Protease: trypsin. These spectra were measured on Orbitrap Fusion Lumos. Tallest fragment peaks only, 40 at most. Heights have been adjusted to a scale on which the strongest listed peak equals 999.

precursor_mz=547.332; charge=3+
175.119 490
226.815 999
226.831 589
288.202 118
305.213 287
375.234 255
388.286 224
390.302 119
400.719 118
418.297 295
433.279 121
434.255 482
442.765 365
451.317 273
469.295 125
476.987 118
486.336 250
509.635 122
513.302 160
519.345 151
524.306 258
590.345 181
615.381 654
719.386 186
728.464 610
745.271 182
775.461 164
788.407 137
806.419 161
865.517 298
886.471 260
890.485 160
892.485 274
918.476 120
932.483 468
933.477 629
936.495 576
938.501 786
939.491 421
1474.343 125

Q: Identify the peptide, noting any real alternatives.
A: INDK(tmtpro)HIEVIVR, very strong

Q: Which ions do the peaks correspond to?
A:
175.119: y1
305.213: intact tag
433.279: y8(3+)
486.336: y4
509.635: y10(3+)
513.302: b6(2+)
615.381: y5
728.464: y6
775.461: b4
865.517: y7